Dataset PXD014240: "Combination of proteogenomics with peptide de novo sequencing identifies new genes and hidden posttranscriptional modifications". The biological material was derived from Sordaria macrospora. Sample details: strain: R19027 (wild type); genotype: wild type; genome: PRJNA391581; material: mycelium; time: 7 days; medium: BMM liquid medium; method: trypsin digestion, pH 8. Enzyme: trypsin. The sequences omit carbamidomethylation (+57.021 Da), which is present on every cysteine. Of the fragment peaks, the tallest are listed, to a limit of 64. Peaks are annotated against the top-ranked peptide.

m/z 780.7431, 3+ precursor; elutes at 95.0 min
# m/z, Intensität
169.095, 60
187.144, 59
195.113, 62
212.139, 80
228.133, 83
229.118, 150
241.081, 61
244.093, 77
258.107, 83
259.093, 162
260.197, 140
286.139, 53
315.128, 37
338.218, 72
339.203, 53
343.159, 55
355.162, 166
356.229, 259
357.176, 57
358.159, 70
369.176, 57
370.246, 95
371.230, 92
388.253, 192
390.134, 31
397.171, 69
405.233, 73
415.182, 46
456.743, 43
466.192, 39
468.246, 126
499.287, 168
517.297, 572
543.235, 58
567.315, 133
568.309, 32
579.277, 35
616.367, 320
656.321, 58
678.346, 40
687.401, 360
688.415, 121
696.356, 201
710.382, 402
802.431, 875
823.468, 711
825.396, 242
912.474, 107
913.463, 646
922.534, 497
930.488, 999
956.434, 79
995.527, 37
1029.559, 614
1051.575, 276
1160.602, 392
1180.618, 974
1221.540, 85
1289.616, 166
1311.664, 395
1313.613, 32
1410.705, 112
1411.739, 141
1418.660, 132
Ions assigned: 169.095 internal PA; 228.133 internal VQ; 229.118 internal VE; 241.081 internal EE-H2O; 244.093 internal QD; 258.107 internal EQ; 259.093 internal EE; 260.197 y2; 286.139 internal DAV; 315.128 internal QDA; 338.218 b3-H2O; 339.203 b3-NH3; 343.159 internal VQD; 355.162 internal PAGE; 356.229 b3; 357.176 internal VEQ; 358.159 internal VEE; 370.246 y3-H2O; 371.230 y3-NH3; 388.253 y3; 390.134 internal EEM; 415.182 internal DAVE; 456.743 y8-H2O²⁺; 468.246 internal PAGEI; 499.287 y4-H2O; 517.297 y4; 567.315 internal PAGEIV; 616.367 y5; 687.401 y6; 710.382 b7; 802.431 y7; 823.468 b8; 912.474 b17²⁺; 913.463 y8-NH3; 922.534 b9; 930.488 y8; 1029.559 y9; 1051.575 b10; 1160.602 y10; 1180.618 b11; 1311.664 b12
Candidates:
1. KVQPAGEIVEEMVQDAVEQLK [firm, 99%]
Precursor error: +1.4 ppm | Protein match: 2-nitropropane dioxygenase (SMACR_03971, A0A8S8ZZX3) | Neutral mass: 2339.207 Da | Stretches of unproven order: K1-Q3, P4-E7, L20-K21